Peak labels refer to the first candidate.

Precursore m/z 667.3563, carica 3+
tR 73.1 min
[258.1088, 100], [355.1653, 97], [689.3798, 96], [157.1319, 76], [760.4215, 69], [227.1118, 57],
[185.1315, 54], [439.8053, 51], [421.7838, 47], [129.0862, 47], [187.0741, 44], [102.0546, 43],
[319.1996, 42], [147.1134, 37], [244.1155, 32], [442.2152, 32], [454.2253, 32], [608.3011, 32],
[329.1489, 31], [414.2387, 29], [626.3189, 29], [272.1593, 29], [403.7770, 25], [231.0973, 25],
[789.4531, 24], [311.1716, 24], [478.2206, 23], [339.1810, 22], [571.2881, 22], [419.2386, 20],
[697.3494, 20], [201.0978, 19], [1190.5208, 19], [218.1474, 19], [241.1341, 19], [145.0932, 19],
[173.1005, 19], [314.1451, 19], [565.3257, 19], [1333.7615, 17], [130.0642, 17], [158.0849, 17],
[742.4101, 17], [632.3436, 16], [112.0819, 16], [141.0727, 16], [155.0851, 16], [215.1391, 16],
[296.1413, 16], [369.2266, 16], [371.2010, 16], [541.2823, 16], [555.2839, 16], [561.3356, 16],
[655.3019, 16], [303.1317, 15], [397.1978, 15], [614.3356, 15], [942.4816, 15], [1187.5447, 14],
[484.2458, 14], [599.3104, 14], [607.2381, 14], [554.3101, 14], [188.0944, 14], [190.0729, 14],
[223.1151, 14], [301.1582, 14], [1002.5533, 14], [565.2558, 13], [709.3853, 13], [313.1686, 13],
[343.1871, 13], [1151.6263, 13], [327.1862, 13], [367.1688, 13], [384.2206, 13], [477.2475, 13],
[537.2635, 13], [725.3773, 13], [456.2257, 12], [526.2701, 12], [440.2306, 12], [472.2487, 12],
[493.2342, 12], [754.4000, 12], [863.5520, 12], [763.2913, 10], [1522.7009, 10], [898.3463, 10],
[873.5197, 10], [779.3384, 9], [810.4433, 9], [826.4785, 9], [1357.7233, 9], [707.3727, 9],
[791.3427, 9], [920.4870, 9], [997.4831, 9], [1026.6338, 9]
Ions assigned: 147.1134 is y1+; 218.1474 is y2+; 319.1996 is y3+; 689.3798 is y7+; 760.4215 is y8+; 873.5197 is y9+; 1002.5533 is y10+; 185.1315 is b2+; 272.1593 is b3+; 626.3189 is b6+; 725.3773 is b7+; 742.4101 is y8-H2O+; 1357.7233 is y14-NH3+; 608.3011 is b6-H2O+; 707.3727 is b7-H2O+; 157.1319 is a2+; 258.1088 is internal-AGE; 329.1489 is internal-AGEA; 355.1653 is internal-PEQ; 555.2839 is internal-PEQVT; 102.0546 is immonium E
Proposed sequence: ALSPEQVTATELAGEAITAK [99%]
Calculated mass: 1999.0474 Da
Precursor error: -0.1 ppm
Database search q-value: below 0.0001
Taxon: Corynebacterium glutamicum

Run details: The sample was taken from Corynebacterium glutamicum ATCC 13032. Sample conditions: strain: ATCC 13032; genotype: wild type; material: cells; medium: glucose minimal medium; time: late exponential phase; treatment: regular iron; dose: 36 µM iron. The proteins were cleaved with trypsin. Data acquired on TripleTOF 6600.